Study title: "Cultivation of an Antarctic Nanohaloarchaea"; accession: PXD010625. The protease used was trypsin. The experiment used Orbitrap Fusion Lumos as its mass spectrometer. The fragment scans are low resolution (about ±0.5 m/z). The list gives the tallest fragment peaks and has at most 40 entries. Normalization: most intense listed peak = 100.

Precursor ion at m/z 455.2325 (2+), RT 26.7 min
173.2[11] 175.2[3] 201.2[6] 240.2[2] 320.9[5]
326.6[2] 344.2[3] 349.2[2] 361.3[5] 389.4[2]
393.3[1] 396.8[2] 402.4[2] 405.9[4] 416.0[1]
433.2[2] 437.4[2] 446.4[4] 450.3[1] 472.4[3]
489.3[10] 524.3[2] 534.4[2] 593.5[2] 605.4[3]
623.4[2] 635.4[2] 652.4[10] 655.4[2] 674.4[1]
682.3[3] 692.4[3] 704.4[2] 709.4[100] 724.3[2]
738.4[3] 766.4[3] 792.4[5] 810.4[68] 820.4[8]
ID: VTGYQWR
Confidence: 99%
Lower-ranked matches: n/a
Mods: none; Molecular formula: C42H60N12O11; Theoretical neutral mass: 908.4505 Da; Precursor error: -0.0 ppm; Share of listed intensity explained: 80%; Backbone bonds with an ion: 6 of 6; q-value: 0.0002; Observed mass: 908.450 Da; Order not shown by the fragments: none
Peak labels: 173.2 is a(2)+, 175.2 is y(1)+, 201.2 is b(2)+, 344.2 is y(2)-NH3+, 361.3 is y(2)+, 405.9 is y(6)++, 446.4 is prec-H2O++, 472.4 is y(3)-NH3+, 489.3 is y(3)+, 652.4 is y(4)+, 692.4 is y(5)-NH3+, 709.4 is y(5)+, 792.4 is y(6)-H2O+, 810.4 is y(6)+